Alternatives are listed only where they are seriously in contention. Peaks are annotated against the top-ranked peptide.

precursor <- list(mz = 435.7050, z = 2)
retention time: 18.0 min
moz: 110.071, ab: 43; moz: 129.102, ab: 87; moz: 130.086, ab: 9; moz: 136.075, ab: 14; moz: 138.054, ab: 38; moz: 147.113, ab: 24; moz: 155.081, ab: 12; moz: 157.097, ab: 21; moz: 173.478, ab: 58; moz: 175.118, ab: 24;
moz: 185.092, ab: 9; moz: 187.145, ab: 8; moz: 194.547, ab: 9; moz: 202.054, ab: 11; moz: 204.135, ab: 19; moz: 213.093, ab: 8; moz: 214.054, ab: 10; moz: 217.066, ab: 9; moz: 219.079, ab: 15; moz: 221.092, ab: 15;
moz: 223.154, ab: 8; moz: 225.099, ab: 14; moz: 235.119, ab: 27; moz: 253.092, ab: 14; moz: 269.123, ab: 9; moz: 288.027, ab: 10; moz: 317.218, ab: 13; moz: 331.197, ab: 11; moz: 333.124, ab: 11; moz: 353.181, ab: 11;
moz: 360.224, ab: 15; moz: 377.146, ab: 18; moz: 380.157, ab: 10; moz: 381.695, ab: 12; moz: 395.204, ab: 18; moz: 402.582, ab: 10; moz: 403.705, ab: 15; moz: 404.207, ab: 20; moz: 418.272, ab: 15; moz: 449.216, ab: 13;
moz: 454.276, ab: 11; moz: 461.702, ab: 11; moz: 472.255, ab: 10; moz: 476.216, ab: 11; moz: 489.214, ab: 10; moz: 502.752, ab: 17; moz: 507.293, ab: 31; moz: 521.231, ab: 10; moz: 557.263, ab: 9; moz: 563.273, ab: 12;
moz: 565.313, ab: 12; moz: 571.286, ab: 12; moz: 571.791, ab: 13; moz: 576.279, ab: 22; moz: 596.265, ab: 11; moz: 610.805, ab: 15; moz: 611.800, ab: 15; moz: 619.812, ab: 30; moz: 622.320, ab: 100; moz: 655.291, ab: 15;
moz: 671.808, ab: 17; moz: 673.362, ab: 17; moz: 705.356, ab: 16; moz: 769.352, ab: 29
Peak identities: 622.320 [y6+]; 129.102 [y1-H2O+]; 507.293 [y5+]; 769.352 [y7+]; 147.113 [y1+]; 705.356 [y7-CH4SO+]; 221.092 [a2+]; 360.224 [y4+]; 403.705 [precursor-CH4SO++]; 185.092 [b2-CH4SO+]; 130.086 [y1-NH3+]
Peptide matches:
* TM(+15.99)DFGGVK (prob. 0.99)
Chemical formula: C37H59N9O13S
Precursor error: +0.2 ppm
Bond coverage: 5 of 7
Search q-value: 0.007
Protein match: Ketol-acid reductoisomerase, mitochondrial (ilv5, B6JVI5)
Residues: 78-85
Organism: Schizosaccharomyces japonicus

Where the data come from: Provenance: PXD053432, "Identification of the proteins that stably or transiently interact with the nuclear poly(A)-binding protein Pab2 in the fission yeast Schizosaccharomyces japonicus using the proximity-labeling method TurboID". Source organism: Schizosaccharomyces japonicus. The sample: material: vegetative cells; genotype: Pab2-TurboID fusion; treatment: bait: Pab2-TurboID proximity labeling; extract: streptavidin enrichment of biotinylated proteins. Proteins were proteolysed with trypsin. Data were collected with HCD fragmentation on Orbitrap Fusion.